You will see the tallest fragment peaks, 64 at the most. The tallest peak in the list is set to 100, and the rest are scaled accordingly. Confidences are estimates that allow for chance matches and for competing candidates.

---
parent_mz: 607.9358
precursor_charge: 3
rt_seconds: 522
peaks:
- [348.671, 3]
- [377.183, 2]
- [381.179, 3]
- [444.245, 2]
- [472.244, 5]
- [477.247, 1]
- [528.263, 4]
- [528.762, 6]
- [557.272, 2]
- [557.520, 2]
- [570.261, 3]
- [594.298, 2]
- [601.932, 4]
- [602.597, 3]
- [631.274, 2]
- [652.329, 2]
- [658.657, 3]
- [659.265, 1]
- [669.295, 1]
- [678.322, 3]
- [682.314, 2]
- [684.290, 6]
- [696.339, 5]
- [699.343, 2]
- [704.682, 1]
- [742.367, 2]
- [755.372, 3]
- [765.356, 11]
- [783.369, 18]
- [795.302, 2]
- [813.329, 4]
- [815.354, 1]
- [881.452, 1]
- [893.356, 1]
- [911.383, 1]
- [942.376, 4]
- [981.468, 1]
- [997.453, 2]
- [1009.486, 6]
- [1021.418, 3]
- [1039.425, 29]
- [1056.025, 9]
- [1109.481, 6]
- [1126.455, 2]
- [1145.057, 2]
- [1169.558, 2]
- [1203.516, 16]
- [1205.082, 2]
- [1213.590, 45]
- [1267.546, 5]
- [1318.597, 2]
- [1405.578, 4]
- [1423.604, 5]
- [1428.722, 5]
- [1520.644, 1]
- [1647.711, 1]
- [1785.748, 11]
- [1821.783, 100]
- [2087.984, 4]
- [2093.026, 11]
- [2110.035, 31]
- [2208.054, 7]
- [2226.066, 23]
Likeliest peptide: RVSEHSSPEEESSPHQ - firm, 99%
PTMs: none
Elemental formula: C73H112N24O31
Calculated monoisotopic mass: 1820.7925 Da
Precursor mass error: -3.8 ppm
Intensity explained: 47%
Bond coverage: 8 of 15
Protein: Protein phosphatase 1 regulatory subunit 1B (Ppp1r1b, Q6J4I0)
Residues: 40-55
Organism: Rattus norvegicus
Labelled peaks:
348.671 → b6 2+
381.179 → y3
472.244 → b4
601.932 → prec-H2O 3+
678.322 → b6-H2O
684.290 → y6
696.339 → b6
755.372 → a7
765.356 → b7-H2O
783.369 → b7
813.329 → y7
942.376 → y8
1021.418 → y9-H2O
1039.425 → y9
1126.455 → y10
1267.546 → b11
1423.604 → b13-H2O
1520.644 → b14-H2O
1821.783 → prec

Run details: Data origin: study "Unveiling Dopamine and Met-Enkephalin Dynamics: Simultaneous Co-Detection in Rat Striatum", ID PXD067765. Sample origin: Rattus norvegicus. Experimental condition: material: striatal slice releasate; extract: C18 microbead capture. The peptides under study were measured in the absence of a protease digestion step. What were the spectra measured on? timsTOF Pro 2.